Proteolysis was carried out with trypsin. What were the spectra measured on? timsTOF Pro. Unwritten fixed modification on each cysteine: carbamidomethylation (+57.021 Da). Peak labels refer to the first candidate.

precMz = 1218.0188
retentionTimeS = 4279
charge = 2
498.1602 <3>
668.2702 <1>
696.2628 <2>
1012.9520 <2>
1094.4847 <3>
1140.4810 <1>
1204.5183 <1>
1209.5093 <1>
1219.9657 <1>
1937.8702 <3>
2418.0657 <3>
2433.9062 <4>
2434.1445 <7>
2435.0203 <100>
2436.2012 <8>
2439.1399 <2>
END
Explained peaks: {"498.1602": "b4", "668.2702": "a6", "696.2628": "b6", "1012.9520": "y17++", "1094.4847": "y18++", "1209.5093": "precursor-NH3++", "1937.8702": "y16", "2435.0203": "precursor"}
Ranking: {"SCYSPTPLFSEDTCENMLQR": "highly likely, 90%"}
Elemental formula: C101H155N27O37S3 | Theoretical neutral mass: 2434.0239 Da | Error: -0.4 ppm | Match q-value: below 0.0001 | Protein: IGFBP N-terminal domain-containing protein (GSONMT00026620001, A0A060XAD1) | Residues: 259-278 | Neutral mass: 2434.023 Da | Residues the ladder does not order: S1-C2, P5-T6, P7-R20